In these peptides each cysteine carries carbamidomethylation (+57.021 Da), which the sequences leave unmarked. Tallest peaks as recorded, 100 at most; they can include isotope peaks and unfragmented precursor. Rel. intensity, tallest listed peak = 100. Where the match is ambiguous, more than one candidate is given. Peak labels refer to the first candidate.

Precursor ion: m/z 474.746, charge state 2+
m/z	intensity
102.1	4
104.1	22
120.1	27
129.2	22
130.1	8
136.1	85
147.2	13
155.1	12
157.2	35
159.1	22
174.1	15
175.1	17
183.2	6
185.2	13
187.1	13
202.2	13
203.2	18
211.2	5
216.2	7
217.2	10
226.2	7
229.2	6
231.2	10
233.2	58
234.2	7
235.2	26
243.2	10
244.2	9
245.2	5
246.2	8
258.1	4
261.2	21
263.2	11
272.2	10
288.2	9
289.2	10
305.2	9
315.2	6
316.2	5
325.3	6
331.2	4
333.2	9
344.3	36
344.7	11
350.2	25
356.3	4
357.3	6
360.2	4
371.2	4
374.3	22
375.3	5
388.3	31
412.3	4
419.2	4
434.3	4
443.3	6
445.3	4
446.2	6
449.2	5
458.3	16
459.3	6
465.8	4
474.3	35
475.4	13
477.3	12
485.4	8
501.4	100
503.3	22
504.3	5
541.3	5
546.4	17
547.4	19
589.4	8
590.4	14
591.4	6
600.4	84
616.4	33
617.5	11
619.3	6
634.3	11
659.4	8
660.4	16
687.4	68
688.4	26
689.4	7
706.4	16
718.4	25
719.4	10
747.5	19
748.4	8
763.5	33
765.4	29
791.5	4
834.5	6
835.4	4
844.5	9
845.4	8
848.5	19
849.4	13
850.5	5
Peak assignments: 147.2 = y1 +K, 261.2 = y2 +N, 374.3 = y3 +L, 503.3 = y4 +E, 616.4 = y5 +I, 747.5 = y6 +M, 834.5 = y7 +S, 202.2 = b2 +NS, 333.2 = b3 +M, 446.2 = b4 +I, 129.2 = y1-H2O, 356.3 = y3-H2O, 357.3 = y3-NH3, 485.4 = y4-H2O, 185.2 = b2-NH3, 315.2 = b3-H2O, 174.1 = a2, 305.2 = a3, 660.4 = a6, 465.8 = precursor-H2O^2+, 104.1 = immonium M, 375.3 = y3 isotope, 504.3 = y4 isotope, 617.5 = y5 isotope, 748.4 = y6 isotope, 835.4 = y7 isotope
First choice: NSMIELNK
Match probability: 99%
PTMs: none
Elemental formula: C39H69N11O14S
Backbone bonds with an ion: 7 of 7
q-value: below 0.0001
Taxon: Nitrosopumilus maritimus
Neutral mass: 947.477 Da

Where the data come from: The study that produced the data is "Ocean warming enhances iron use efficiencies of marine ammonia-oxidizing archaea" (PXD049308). Species of origin: Nitrosopumilus maritimus SCM1. Sample conditions: strain: SCM1; material: whole cells; medium: trace metal clean medium with 1 mM ammonia. Digestion protease: trypsin. Instrument: Orbitrap Fusion. The fragment scans are low resolution (about ±0.5 m/z).